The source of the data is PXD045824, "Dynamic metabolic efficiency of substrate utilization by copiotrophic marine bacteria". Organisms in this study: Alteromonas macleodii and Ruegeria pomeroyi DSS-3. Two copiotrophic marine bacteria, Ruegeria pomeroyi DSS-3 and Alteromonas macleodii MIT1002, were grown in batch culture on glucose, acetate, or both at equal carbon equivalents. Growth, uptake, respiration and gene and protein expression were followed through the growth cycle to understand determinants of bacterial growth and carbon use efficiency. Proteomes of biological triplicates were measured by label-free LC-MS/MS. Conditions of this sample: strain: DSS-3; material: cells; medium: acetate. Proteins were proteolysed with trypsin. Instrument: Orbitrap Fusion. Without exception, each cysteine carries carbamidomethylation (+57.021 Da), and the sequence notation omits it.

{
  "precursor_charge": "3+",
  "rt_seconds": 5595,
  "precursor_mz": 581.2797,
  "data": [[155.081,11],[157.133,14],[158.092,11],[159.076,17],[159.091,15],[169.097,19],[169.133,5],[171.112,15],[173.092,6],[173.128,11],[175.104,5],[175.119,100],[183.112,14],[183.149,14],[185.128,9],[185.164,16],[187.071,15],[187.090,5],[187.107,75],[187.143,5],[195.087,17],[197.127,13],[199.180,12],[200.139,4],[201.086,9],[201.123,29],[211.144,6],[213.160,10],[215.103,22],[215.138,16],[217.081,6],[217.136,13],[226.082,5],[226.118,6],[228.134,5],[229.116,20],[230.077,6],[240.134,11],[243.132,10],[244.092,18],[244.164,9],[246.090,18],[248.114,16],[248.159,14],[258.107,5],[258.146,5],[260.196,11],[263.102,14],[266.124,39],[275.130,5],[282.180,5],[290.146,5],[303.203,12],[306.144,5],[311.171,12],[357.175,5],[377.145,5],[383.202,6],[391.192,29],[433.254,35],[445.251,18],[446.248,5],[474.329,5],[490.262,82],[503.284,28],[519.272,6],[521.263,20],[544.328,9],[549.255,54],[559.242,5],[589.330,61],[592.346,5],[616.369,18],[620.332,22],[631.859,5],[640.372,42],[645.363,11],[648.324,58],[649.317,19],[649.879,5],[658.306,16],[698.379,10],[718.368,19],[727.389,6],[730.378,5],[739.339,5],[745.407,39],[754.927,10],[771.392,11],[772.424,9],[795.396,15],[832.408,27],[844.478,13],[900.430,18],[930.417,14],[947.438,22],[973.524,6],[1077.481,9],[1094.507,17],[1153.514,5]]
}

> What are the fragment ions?
y1-NH3 158.092 | imm. W 159.091 | y1 175.119 | b2 195.087 | internal GAP 226.118 | b3-H2O 248.114 | b3 266.124 | b5++ 275.130 | y2 290.146 | internal FDN 377.145 | y3 391.192 | y4 490.262 | a5 521.263 | b5 549.255 | y5 589.330 | a6 620.332 | b6 648.324 | y6 718.368 | b7 795.396 | y7 832.408 | y8-NH3 930.417 | y8 947.438 | y9-NH3 1077.481 | y9 1094.507 | b10 1153.514

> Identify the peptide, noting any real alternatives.
HGAPWVFDNEVVTDR - 99%